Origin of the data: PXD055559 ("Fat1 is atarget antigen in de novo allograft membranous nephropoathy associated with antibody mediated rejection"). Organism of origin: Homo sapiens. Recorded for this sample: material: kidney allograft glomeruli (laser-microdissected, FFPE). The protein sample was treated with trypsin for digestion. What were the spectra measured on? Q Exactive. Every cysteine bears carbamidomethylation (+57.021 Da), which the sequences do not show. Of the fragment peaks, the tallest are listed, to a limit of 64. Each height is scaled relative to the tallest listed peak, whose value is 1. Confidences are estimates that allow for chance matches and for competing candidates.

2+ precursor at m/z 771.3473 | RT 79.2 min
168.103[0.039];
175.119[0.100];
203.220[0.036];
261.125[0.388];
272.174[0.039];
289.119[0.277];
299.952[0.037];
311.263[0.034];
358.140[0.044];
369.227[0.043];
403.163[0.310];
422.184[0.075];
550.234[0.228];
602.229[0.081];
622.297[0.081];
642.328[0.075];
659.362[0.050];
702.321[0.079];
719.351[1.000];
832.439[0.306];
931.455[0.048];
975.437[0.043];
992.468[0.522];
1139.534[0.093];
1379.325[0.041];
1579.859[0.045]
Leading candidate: (+27.99)-PYNFCLPSLSCR
Conf.: 85%
Chemical formula: C67H100N18O20S2; Matched intensity: 85%; Bonds covered: 8 of 11; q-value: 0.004; Residues whose order the peaks leave open: P1-Y2, S8-L9, S10-C11
Identified fragments:
175.119	y1
261.125	a2
289.119	b2
403.163	b3
422.184	y3
550.234	b4
622.297	y5
702.321	y6-NH3
719.351	y6
832.439	y7
975.437	y8-NH3
992.468	y8
1139.534	y9